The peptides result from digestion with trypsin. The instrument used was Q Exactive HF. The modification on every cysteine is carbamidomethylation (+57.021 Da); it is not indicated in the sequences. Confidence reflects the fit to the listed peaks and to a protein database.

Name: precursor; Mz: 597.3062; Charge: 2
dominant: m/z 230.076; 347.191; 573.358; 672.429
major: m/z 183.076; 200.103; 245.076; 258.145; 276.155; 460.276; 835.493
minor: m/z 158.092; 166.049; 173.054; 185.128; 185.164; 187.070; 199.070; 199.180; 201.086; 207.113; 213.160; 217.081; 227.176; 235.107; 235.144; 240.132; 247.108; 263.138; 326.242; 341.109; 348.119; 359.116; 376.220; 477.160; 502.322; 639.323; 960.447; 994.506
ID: GGDEYVLLAEK, probability 99%
Modified residues: none; Molecular formula: C53H84N12O19; Monoisotopic mass: 1192.5976 Da; Matched intensity: 81%; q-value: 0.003; Precursor neutral mass: 1192.598 Da
Interpreted peaks: 173.05 int. GD, 183.08 int. AE-H2O, 185.13 int. LA, 185.16 int. VL-CO, 199.18 int. LL-CO, 201.09 int. AE, 213.16 int. VL, 217.08 int. DE-CO, 227.18 int. LL, 230.08 b3, 235.14 int. YV-CO, 245.08 int. DE, 258.15 y2-H2O, 263.14 int. YV, 276.16 y2, 326.24 int. VLL, 341.11 b4-H2O, 347.19 y3, 359.12 b4, 376.22 int. YVL, 460.28 y4, 573.36 y5, 672.43 y6, 835.49 y7